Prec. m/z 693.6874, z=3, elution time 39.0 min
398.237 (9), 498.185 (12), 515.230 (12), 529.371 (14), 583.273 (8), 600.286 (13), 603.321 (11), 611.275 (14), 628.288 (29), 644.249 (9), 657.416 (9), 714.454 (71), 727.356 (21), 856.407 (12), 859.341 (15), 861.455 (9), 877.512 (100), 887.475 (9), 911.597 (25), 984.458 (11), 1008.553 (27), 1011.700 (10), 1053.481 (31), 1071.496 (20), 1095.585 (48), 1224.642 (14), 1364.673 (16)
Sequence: VIGDNEVEQSMYGQLVLGK
Certainty: secure, 99%
Formula: C90H147N23O31S | Calculated monoisotopic mass: 2078.0354 Da | Bond coverage: 9 of 18 | Residues the ladder does not order: V1-E6, L15-K19
Ion assignments:
- 877.51: y8
- 714.45: y7
- 1095.59: y10
- 1053.48: b10-18
- 628.29: b6
- 1008.55: y9
- 727.36: b7
- 1071.50: b10
- 529.37: y5
- 611.28: b6-17
- 856.41: b8
- 984.46: b9
- 603.32: y11-18^2
- 398.24: int GQLV
- 657.42: y6

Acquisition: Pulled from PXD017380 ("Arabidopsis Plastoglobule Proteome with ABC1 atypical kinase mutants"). Source species: Arabidopsis thaliana. Sample conditions: strain: Col-0; time: 2.5 weeks growth; medium: soil, 16 hour photoperiod. For digestion, trypsin was used. The mass spectrometer used for acquisition was Q Exactive.